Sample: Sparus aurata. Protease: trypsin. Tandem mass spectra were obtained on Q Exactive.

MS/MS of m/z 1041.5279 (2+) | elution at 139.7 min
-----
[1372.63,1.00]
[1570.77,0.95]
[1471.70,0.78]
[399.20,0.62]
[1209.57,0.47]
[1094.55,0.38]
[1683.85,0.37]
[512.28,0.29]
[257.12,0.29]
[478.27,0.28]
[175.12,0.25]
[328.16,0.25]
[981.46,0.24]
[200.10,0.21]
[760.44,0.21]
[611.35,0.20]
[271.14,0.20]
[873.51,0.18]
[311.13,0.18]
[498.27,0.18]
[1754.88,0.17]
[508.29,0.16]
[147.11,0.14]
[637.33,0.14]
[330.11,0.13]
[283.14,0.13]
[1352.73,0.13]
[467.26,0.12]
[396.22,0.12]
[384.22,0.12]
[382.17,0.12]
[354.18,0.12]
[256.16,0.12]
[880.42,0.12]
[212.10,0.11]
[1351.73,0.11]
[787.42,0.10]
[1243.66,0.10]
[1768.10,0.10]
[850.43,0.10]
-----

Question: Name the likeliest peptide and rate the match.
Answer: GAQAAIVVYDITNEESFVR
Match confidence: confident, 99%

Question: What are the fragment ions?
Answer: 175.12 [y1+], 508.29 [y4+], 637.33 [y5+], 880.42 [y7+], 981.46 [y8+], 1094.55 [y9+], 1209.57 [y10+], 1372.63 [y11+], 1471.70 [y12+], 1570.77 [y13+], 1683.85 [y14+], 1754.88 [y15+], 257.12 [b3+], 328.16 [b4+], 399.20 [b5+], 512.28 [b6+], 611.35 [b7+], 311.13 [b4-NH3+], 382.17 [b5-NH3+], 200.10 [internal-AQ], 256.16 [internal-AAI], 271.14 [internal-AQA], 384.22 [internal-QAAI]

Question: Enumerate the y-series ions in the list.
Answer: y1, y4, y5, y7, y8, y9, y10, y11, y12, y13, y14 and y15.

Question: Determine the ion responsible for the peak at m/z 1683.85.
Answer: It is y14+ at m/z 1683.85: the last 14 residues (IVVYDITNEESFVR), charge 1+.

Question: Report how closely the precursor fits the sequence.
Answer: Taking 1041.5287 as the calculated m/z, the error equals -0.8 ppm.

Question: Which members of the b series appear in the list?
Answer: b3, b4, b5, b6 and b7.